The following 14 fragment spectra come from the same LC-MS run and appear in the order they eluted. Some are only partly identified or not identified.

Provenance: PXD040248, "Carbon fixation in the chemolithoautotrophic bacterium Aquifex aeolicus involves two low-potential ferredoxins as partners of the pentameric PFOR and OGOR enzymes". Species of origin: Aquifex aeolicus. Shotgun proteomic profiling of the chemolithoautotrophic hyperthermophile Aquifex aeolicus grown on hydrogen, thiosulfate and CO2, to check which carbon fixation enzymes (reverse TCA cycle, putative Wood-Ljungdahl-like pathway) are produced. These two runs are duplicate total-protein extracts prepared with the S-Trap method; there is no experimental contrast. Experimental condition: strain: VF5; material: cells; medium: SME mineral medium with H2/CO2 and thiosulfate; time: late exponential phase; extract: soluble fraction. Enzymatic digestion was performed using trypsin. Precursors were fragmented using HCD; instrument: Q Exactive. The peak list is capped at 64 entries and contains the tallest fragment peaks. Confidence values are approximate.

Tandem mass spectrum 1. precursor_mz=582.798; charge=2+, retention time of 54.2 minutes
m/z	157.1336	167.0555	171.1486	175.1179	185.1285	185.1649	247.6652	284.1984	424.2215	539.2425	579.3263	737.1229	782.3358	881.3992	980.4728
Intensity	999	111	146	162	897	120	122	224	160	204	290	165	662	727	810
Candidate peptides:
  AIVVNED(cam)GYK - 20%
  AIVVNEDGYK(cam) - 5%
  something else - 75%
Too few site-determining ions to place the modification firmly.
Measured neutral mass: 1163.581 Da
Ions assigned (top candidate):
mz,ion
157.1336,a2
185.1285,b2
284.1984,b3
539.2425,y4
782.3358,y6
881.3992,y7
980.4728,y8

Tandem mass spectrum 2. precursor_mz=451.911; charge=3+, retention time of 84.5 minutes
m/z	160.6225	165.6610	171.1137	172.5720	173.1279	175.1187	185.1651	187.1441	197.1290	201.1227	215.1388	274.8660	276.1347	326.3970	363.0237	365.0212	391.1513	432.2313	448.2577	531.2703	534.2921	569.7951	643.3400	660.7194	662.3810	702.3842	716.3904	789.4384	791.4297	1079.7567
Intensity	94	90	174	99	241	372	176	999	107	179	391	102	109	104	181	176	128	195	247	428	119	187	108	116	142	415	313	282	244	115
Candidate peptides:
  TIAGFFGKPQMR as its M+1 isotope - 90%
Mods: none | Source protein: Reverse gyrase 2 (rgy2, O67226) | Measured neutral mass: 1352.711 Da (M+1 peak)
Ions assigned:
mz,ion
175.1187,y1
187.1441,a2
197.1290,b2-H2O
215.1388,b2
276.1347,int. AGF
432.2313,y7(2+)
531.2703,y4
569.7951,y10(2+)
716.3904,y6

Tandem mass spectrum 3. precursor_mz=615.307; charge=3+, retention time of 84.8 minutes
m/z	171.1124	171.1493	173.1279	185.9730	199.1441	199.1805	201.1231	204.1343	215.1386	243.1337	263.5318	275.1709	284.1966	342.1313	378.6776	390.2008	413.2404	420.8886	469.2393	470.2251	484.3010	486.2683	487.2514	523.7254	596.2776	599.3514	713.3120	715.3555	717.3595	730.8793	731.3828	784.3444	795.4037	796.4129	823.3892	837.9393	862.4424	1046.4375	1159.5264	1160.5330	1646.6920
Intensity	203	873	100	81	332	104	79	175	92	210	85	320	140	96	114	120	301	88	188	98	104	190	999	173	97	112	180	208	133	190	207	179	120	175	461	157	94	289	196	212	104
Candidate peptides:
  VVPDEKGDAAFDIPN(deam)AGK - 90%
Mods: deamidation on N15 | Source protein: Chaperone protein DnaK (dnaK, O67118) | Measured neutral mass: 1842.899 Da
Ions assigned:
mz,ion
171.1493,a2
199.1441,b2
204.1343,y2
275.1709,y3
342.1313,int. PDE
390.2008,y4
470.2251,y5-NH3
487.2514,y5
715.3555,y7
717.3595,y14(2+)
823.3892,y16(2+)
862.4424,y8
1159.5264,y12-NH3
1160.5330,y12-NH3 13C

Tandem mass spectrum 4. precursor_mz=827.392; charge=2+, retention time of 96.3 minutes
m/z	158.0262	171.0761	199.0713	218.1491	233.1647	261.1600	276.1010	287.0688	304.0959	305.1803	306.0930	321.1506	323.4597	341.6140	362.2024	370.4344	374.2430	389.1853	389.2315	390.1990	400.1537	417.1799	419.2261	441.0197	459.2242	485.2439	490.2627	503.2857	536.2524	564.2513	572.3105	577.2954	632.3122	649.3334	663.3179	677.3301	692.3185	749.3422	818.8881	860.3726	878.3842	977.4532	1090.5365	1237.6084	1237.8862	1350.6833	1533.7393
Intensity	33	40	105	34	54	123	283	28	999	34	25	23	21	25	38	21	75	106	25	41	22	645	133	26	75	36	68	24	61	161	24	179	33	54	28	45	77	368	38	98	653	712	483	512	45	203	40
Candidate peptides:
  C(cam)E(me)IFLVEGDSAGGSAK - 70%
  C(cam)E(me)LFLVEGDSAGGSAK - 20%
These differ only by I and L, which have the same mass.
Measured neutral mass: 1652.769 Da
Ions assigned (top candidate):
mz,ion
218.1491,y2
233.1647,int. IF-CO
261.1600,int. IF
276.1010,a2
304.0959,b2
305.1803,y3
362.2024,y4
374.2430,int. IFL
389.1853,a3
417.1799,b3
419.2261,y5
490.2627,y6
536.2524,a4
564.2513,b4
577.2954,y7
649.3334,a5
677.3301,b5
692.3185,y8
749.3422,y9
818.8881,precursor-NH3(2+)
860.3726,y10-H2O
878.3842,y10
977.4532,y11
1090.5365,y12
1237.6084,y13
1350.6833,y14

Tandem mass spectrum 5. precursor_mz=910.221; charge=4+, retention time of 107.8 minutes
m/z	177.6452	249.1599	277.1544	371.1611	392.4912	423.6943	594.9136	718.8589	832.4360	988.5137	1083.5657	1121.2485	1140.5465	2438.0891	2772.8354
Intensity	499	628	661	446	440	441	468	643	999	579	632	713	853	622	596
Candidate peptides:
  IYIGHRPENLGDAQVVVYSSAVKPDNPEIQEAK as its M+1 isotope - 60%
  something else - 40%
Measured neutral mass: 3636.855 Da (M+1 peak)
Ions assigned:
mz,ion
249.1599,a2
277.1544,b2
718.8589,b13(2+)
832.4360,b15(2+)
1140.5465,y10

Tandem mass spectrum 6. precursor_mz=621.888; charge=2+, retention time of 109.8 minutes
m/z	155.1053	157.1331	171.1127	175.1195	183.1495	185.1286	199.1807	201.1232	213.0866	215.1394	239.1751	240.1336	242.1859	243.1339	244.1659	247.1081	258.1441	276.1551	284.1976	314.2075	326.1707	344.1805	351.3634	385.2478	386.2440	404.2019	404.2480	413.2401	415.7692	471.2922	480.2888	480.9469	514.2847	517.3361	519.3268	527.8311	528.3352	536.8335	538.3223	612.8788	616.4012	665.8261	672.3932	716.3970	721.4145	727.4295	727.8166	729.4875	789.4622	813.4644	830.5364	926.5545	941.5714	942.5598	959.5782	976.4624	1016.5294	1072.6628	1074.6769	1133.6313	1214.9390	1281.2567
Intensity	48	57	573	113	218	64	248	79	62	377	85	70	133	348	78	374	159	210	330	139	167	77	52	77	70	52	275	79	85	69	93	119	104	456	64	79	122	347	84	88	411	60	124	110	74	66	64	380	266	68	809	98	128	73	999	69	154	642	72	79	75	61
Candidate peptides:
  GILETLVLKEK - 99%
Mods: none | Source protein: Uncharacterized protein aq_1545 (aq_1545, O67499) | Measured neutral mass: 1241.761 Da
Ions assigned:
mz,ion
171.1127,b2
215.1394,int. TL
242.1859,int. LK
243.1339,int. LE
258.1441,y2-H2O
276.1551,y2
284.1976,b3
314.2075,int. TLV
326.1707,int. LET-H2O
344.1805,int. LET
386.2440,y3-H2O
404.2480,y3
413.2401,b4
415.7692,y7(2+)
471.2922,y8-H2O(2+)
480.2888,y8(2+)
514.2847,b5
517.3361,y4
527.8311,y9-H2O(2+)
536.8335,y9(2+)
612.8788,precursor-H2O(2+)
616.4012,y5
729.4875,y6
830.5364,y7
941.5714,y8-H2O
942.5598,y8-NH3
959.5782,y8
1072.6628,y9

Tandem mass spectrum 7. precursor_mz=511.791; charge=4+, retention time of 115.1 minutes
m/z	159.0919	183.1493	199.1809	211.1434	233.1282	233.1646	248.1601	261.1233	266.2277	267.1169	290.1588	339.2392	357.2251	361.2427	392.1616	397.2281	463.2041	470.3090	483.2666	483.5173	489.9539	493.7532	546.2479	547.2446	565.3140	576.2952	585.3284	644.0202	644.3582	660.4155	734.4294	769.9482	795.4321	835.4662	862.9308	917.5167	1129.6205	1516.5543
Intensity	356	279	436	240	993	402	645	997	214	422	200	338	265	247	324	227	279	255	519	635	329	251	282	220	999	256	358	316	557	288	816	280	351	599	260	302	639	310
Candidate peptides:
  IPYMAPLKPEDKWIITK as its M+1 isotope - 99%
Mods: none | Source protein: Valine--tRNA ligase (valS, O67411) | Measured neutral mass: 2043.135 Da (M+1 peak)
Ions assigned:
mz,ion
159.0919,immonium W
183.1493,a2
211.1434,b2
233.1282,int. PY-CO
248.1601,y2
261.1233,int. PY
339.2392,int. PLK
361.2427,y3
392.1616,int. PYM
483.2666,y16(4+)
483.5173,y16(4+) 13C
489.9539,y12(3+)
565.3140,y9(2+)
644.0202,y16(3+)
644.3582,y16(3+) 13C
734.4294,y12(2+)
769.9482,y13(2+)
835.4662,y14(2+)
1129.6205,y9

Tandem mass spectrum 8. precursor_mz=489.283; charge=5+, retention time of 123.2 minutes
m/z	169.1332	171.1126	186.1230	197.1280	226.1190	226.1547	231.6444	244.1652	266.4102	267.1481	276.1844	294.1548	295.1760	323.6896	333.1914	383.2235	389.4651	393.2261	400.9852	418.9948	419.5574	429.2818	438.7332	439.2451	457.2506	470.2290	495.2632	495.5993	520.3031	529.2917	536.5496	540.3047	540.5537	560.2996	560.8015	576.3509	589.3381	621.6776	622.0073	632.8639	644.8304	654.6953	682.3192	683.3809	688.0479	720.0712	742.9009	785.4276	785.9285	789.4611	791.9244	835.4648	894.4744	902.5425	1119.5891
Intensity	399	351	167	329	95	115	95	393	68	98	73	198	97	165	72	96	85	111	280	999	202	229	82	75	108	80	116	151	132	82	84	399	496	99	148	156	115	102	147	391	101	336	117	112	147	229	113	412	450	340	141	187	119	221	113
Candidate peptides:
  IGIPVVGHVGFTPQHINVFGKPK as its M+1 isotope - 99%
Mods: none | Source protein: 3-methyl-2-oxobutanoate hydroxymethyltransferase (panB, O67783) | Measured neutral mass: 2441.379 Da (M+1 peak)
Ions assigned:
mz,ion
171.1126,b2
226.1547,y2-H2O
244.1652,y2
294.1548,int. VGH
333.1914,int. FGK
393.2261,int. VVGH
429.2818,y4
520.3031,y9(2+)
576.3509,y5
589.3381,b12(2+)
621.6776,y17(3+)
622.0073,y17(3+) 13C
632.8639,y11(2+)
654.6953,y18(3+)
683.3809,y12(2+)
720.0712,y20(3+)
785.4276,y14(2+)
785.9285,y14(2+) 13C
789.4611,y7
894.4744,y16-H2O(2+)
902.5425,y8

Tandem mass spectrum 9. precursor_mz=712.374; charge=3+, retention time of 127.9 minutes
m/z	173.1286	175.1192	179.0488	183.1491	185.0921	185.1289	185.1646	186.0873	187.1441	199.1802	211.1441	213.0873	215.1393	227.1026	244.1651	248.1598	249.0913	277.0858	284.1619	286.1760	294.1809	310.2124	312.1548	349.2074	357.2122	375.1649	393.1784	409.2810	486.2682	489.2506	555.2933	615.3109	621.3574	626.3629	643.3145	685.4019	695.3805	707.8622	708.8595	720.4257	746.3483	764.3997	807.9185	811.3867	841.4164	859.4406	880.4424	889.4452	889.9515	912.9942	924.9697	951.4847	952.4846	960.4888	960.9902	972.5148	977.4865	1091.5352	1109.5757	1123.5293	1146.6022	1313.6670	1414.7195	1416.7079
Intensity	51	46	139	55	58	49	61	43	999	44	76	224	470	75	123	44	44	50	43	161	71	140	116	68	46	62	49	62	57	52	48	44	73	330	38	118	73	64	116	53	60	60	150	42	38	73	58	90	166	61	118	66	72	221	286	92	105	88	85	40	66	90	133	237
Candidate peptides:
  TLAAYSITGFHLLMEHTTK as its M+1 isotope - 99%
Mods: none | Source protein: Enoyl-[acyl-carrier-protein] reductase [NADH] FabI (fabI, O67505) | Measured neutral mass: 2134.100 Da (M+1 peak)
Ions assigned:
mz,ion
185.1289,int. LA
187.1441,a2
215.1393,b2
248.1598,y2
286.1760,b3
349.2074,y3
357.2122,b4
393.1784,int. AAYS
486.2682,y4
555.2933,y9(2+)
615.3109,y5
707.8622,y12(2+)
746.3483,y6
764.3997,y13(2+)
807.9185,y14(2+)
841.4164,y7-H2O
859.4406,y7
880.4424,y15-H2O(2+)
889.4452,y15(2+)
889.9515,y15(2+) 13C
924.9697,y16(2+)
951.4847,y17-H2O(2+)
960.4888,y17(2+)
960.9902,y17(2+) 13C
972.5148,y8
1109.5757,y9
1313.6670,y11
1414.7195,y12

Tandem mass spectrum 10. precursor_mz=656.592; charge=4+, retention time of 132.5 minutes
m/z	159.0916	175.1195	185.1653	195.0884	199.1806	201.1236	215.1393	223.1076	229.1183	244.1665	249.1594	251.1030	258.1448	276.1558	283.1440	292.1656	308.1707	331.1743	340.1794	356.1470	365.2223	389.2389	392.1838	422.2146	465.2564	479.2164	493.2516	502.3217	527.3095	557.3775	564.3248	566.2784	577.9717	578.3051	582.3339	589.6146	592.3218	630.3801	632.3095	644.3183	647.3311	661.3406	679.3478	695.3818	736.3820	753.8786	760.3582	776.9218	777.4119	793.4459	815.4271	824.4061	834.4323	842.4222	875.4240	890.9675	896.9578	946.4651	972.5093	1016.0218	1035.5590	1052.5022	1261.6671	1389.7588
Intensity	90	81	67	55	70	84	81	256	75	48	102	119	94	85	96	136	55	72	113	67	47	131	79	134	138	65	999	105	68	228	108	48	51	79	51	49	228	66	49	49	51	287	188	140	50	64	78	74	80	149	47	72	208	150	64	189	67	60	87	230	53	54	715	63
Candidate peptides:
  HGINAVSYLDYKPEELYQILEK as its M+1 isotope - 99%
Mods: none | Source protein: Reverse gyrase 2 (rgy2, O67226) | Measured neutral mass: 2622.339 Da (M+1 peak)
Ions assigned:
mz,ion
195.0884,b2
201.1236,int. LD-CO
223.1076,int. SY-CO
229.1183,int. LD
251.1030,int. SY
258.1448,y2-H2O
276.1558,y2
292.1656,int. YK
308.1707,b3
331.1743,b7-H2O(2+)
340.1794,b7(2+)
356.1470,int. PEE
389.2389,y3
392.1838,int. YLD
422.2146,b4
465.2564,a5
479.2164,int. SYLD
493.2516,b5
502.3217,y4
564.3248,a6
592.3218,b6
630.3801,y5
661.3406,b7-H2O
679.3478,b7
695.3818,y11(2+)
776.9218,y12(2+)
793.4459,y6
824.4061,b8-H2O
834.4323,y13(2+)
842.4222,b8
890.9675,y14(2+)
972.5093,y15(2+)
1016.0218,y16(2+)
1035.5590,y8
1052.5022,b10-H2O
1261.6671,y10
1389.7588,y11

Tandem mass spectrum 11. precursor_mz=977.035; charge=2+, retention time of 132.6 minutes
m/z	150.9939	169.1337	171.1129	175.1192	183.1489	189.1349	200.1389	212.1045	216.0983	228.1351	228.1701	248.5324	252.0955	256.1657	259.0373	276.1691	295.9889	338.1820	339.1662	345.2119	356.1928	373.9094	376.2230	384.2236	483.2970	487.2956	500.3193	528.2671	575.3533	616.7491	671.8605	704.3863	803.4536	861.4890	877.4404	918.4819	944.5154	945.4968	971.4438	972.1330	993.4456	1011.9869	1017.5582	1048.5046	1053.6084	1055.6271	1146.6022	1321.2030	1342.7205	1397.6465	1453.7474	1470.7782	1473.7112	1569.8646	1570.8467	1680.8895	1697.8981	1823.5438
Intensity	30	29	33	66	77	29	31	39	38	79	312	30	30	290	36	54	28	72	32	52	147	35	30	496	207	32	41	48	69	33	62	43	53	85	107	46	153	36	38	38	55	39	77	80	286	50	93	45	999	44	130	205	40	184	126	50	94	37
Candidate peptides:
  (cam)-VVQVQPVEVDVESLVTR - 70%
  something else - 30%
Measured neutral mass: 1952.055 Da
Ions assigned:
mz,ion
175.1192,y1
200.1389,int. VQ-CO
228.1351,int. VQ
228.1701,a2
256.1657,b2
276.1691,y2
356.1928,int. QVQ
384.2236,b3
483.2970,b4
575.3533,y5
671.8605,y12(2+)
704.3863,y6
803.4536,y7
918.4819,y8
1017.5582,y9
1146.6022,y10
1342.7205,y12
1453.7474,y13-NH3
1470.7782,y13
1569.8646,y14
1680.8895,y15-NH3
1697.8981,y15

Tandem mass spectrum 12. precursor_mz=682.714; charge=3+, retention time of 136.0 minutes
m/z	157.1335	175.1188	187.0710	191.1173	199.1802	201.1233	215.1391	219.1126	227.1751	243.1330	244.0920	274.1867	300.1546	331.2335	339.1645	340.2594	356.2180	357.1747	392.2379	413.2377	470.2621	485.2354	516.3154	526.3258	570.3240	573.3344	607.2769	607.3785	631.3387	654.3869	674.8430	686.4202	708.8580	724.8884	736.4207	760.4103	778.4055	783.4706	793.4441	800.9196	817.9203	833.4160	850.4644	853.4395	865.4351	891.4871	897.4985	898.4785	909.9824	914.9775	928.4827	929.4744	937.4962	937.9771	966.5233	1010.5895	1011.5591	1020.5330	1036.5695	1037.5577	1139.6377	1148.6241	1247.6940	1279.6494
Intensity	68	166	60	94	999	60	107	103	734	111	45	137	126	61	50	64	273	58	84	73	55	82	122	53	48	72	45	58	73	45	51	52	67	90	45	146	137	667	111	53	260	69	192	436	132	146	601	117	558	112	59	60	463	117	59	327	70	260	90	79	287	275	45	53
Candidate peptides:
  LLLADASNVKEIFDLEVR as its M+1 isotope - 99%
Mods: none | Source protein: Archaemetzincin (aq_459, O66764) | Measured neutral mass: 2045.120 Da (M+1 peak)
Ions assigned:
mz,ion
175.1188,y1
187.0710,int. AD
199.1802,a2
215.1391,int. EI-CO
227.1751,b2
243.1330,int. EI
274.1867,y2
300.1546,int. LAD
340.2594,b3
413.2377,int. LLAD
516.3154,y4
526.3258,b5
631.3387,y5
724.8884,y12(2+)
760.4103,y13(2+)
778.4055,y6
817.9203,y14(2+)
853.4395,y15(2+)
891.4871,y7
897.4985,b9
909.9824,y16(2+)
966.5233,y17(2+)
1020.5330,y8
1148.6241,y9
1247.6940,y10

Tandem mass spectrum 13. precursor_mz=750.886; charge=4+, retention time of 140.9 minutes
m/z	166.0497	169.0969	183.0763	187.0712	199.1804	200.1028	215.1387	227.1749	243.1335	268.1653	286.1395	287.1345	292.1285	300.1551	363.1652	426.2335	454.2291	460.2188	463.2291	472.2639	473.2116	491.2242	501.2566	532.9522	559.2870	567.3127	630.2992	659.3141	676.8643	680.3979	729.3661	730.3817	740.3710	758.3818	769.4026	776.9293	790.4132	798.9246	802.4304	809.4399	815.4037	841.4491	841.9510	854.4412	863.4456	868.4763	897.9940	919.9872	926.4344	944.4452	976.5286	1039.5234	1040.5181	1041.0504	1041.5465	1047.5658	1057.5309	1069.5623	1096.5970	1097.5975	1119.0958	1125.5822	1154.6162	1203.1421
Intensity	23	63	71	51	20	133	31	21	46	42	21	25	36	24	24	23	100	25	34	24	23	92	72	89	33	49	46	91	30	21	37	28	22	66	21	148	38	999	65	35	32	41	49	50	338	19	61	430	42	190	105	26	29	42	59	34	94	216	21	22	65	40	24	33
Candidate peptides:
  AQSGFPAVGEILEPFARPWIVEGWM(cam)R - 20%
  AQSGFPAVGEILEPFARPWIVE(cam)GWMR - 10%
  something else - 70%
Too few site-determining ions to place the modification firmly.
Measured neutral mass: 2999.515 Da
Ions assigned (top candidate):
mz,ion
183.0763,b2-NH3
200.1028,b2
287.1345,b3
463.2291,a5
473.2116,b5-H2O
491.2242,b5
659.3141,b7
740.3710,b8-H2O
758.3818,b8
815.4037,b9
926.4344,b10-H2O
944.4452,b10
1039.5234,b11-H2O
1040.5181,b11-H2O 13C
1057.5309,b11

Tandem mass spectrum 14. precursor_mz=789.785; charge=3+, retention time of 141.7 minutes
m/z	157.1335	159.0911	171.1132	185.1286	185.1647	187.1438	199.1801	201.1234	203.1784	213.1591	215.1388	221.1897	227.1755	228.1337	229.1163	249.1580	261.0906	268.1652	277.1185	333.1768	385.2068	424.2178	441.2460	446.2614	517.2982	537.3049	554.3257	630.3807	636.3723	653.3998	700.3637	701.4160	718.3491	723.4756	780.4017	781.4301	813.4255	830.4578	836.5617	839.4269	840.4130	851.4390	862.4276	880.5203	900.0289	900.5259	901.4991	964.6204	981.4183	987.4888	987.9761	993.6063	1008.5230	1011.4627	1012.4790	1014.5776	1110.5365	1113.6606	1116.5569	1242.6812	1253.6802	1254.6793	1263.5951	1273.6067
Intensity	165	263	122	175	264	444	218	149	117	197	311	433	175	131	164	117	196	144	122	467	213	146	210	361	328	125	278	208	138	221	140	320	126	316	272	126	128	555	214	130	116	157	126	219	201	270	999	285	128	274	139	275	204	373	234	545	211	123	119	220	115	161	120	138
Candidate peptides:
  LVNNIVLGGIMEVLAEAIAIGEK as its M+1 isotope - 99%
Mods: none | Source protein: 3-hydroxyisobutyrate dehydrogenase (hibD, O66454) | Measured neutral mass: 2366.333 Da (M+1 peak)
Ions assigned:
mz,ion
157.1335,int. LA-CO
171.1132,int. LG
185.1286,int. LA
185.1647,a2
201.1234,int. EV-CO
213.1591,b2
228.1337,int. NI
229.1163,int. EV
261.0906,int. ME
333.1768,y3
385.2068,int. LAEA
424.2178,b4-NH3
441.2460,b4
446.2614,y4
517.2982,y5
537.3049,b5-NH3
554.3257,b5
630.3807,y6
636.3723,b6-NH3
653.3998,b6
701.4160,y7
813.4255,y8-NH3
830.4578,y8
880.5203,b9
901.4991,y9
993.6063,b10
1014.5776,y10
1113.6606,y11
1242.6812,y12
1253.6802,b12
1254.6793,b12 13C